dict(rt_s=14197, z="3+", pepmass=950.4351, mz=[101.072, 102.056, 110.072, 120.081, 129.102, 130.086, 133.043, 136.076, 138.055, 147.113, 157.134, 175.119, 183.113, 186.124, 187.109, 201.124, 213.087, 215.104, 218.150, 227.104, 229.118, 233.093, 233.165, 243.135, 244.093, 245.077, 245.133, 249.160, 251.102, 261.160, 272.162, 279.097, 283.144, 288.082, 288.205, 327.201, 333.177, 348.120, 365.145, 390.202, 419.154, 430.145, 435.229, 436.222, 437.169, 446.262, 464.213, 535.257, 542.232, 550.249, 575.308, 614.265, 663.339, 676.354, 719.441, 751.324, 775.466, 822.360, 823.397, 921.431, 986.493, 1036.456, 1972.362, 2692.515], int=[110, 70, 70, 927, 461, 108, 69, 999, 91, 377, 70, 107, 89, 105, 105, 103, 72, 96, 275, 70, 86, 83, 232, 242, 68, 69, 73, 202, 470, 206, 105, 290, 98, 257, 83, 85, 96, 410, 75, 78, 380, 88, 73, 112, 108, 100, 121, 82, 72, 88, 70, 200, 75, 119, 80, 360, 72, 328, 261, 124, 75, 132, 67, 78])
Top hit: DYSAILYLN(+0.98)GDFDGGNFYFTELDAK [0.70] or DYSAILYLNGDFDGGN(+0.98)FYFTELDAK [0.15]
Same sequence; the site is what is uncertain.
Organism: Homo sapiens
Marked peaks, taking the likeliest candidate: imm E at 102.056 | imm F at 120.081 | y1-H2O at 129.102 | y1-NH3 at 130.086 | imm Y at 136.076 | y1 at 147.113 | y2-NH3 at 201.124 | y2 at 218.150 | int(LN(+0.98)) at 229.118 | int(EL) at 243.135 | a2 at 251.102 | int(SAI) at 272.162 | b2 at 279.097 | int(N(+0.98)GD) at 288.082 | y3 at 333.177 | b3-H2O at 348.120 | b4-H2O at 419.154 | b4 at 437.169 | y4 at 446.262 | b5 at 550.249 | y5 at 575.308 | b6 at 663.339 | y6 at 676.354 | y8 at 986.493

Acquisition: Origin (species): Homo sapiens. Sample conditions: strain: HUVEC (primary human umbilical vein endothelial cells); material: endothelial cells; extract: cytoplasmic protein fraction; treatment: untreated control; method: Q Exactive, data-dependent acquisition, label-free. Digestion of the proteins employed trypsin. Fragmentation technique: HCD.